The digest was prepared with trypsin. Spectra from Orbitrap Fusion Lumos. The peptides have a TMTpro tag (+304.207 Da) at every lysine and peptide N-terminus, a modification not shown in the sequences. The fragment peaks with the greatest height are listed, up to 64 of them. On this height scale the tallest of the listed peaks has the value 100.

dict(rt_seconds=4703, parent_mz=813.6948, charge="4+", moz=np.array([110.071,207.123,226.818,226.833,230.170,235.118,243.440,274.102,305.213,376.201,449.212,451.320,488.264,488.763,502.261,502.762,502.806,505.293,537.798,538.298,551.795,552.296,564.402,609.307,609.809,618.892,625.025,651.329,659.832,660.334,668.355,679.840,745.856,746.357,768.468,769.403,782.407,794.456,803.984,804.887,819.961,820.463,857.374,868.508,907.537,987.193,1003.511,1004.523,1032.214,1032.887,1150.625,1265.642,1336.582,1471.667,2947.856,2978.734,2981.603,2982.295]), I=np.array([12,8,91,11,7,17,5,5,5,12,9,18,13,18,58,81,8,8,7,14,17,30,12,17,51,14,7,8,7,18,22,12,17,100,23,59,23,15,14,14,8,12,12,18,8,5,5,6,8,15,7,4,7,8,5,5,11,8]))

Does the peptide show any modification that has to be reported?
Yes, the peptide has deamidation on N9.

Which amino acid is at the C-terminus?
K, that is, lysine.

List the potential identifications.
KVLESAIAN[Deamidated]AEHNDGADIDDLK - very likely, 95%

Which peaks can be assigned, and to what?
H immonium 110.071 | cleaved tag 305.213 | y1 451.320 | y7-H2O^2+ 538.298 | y2 564.402 | b6^2+ 618.892 | b12^3+ 625.025 | b9^2+ 768.468 | b17^3+ 782.407 | y4 794.456 | b10^2+ 803.984 | b11^2+ 868.508 | y5 907.537 | y8 1150.625 | y9 1265.642

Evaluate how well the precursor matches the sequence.
Compared with the calculated m/z (813.6948), the error amounts to -0.1 ppm.

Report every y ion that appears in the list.
y1, y2, y4, y5, y8 and y9.